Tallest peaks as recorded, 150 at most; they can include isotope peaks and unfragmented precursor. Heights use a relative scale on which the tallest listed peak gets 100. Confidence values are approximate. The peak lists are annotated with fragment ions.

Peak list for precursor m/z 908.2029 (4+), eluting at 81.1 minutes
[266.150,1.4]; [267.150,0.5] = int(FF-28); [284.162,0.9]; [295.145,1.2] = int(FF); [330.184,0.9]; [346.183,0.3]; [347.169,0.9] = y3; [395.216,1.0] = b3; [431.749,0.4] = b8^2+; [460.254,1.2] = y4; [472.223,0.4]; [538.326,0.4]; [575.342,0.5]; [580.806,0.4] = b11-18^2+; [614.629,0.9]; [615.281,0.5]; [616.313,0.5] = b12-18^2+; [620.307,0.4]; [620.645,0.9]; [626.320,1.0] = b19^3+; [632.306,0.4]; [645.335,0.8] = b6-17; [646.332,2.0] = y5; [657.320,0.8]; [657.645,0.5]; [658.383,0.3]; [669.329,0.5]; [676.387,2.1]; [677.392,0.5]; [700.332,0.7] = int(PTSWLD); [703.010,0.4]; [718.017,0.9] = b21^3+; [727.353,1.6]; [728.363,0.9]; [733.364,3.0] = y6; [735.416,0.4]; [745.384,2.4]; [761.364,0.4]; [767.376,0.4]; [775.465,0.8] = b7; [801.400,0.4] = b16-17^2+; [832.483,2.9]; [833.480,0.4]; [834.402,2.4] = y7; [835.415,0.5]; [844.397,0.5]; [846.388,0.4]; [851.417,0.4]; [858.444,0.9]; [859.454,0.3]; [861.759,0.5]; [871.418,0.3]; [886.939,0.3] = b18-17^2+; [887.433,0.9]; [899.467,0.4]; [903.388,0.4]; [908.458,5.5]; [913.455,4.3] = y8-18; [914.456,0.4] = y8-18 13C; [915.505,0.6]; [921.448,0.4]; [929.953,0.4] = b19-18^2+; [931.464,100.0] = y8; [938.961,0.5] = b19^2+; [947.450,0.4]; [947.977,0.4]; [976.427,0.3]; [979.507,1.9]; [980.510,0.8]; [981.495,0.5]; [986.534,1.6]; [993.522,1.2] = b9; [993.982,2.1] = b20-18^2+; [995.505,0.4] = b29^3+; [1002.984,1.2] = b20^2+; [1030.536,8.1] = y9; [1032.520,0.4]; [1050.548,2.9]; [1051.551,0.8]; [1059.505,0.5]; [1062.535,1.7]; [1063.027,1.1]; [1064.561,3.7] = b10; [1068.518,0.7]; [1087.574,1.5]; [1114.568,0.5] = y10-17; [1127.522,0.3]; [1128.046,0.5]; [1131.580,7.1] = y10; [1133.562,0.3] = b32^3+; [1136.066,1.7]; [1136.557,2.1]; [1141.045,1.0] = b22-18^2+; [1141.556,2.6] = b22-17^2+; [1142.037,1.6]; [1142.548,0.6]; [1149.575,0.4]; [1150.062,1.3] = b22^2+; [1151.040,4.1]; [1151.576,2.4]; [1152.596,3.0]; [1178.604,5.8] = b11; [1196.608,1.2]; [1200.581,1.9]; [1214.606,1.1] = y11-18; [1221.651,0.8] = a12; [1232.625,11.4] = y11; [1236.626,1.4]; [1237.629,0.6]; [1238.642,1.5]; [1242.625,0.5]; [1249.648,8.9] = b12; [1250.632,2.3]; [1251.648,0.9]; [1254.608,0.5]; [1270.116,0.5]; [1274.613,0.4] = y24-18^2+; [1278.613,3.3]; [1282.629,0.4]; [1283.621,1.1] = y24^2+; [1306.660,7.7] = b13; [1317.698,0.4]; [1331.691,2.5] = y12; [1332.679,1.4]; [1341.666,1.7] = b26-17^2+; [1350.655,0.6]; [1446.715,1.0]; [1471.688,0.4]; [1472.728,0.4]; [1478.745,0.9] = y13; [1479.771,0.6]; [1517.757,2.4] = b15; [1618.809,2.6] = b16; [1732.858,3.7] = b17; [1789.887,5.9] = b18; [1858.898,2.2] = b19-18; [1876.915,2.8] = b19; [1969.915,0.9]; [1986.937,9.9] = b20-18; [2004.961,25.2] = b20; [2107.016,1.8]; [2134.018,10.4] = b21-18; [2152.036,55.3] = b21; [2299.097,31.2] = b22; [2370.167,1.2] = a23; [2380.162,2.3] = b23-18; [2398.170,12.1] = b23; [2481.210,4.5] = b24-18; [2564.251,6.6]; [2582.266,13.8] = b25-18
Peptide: HTRPGLLSMANAGPNTNGSQFFVTTVPTSWLDGR (99%)
Modifications: none
Matched intensity: 80%
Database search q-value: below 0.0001
From protein: Peptidyl-prolyl cis-trans isomerase (SMACR_01404, A0A8S8ZUD7)
Protein positions: 147-180
Organism: Sordaria macrospora
Observed mass: 3628.782 Da
Residues whose order the peaks leave open: H1-R3, P4-L7, P14-N15, G33-R34

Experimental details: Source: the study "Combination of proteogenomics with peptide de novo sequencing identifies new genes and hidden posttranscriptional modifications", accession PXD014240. The sample comes from Sordaria macrospora. Sample conditions: strain: R19027 (wild type); genotype: wild type; genome: PRJNA391581; material: mycelium; time: 7 days; medium: BMM liquid medium; method: trypsin digestion, pH 8. Proteolysis was carried out with trypsin.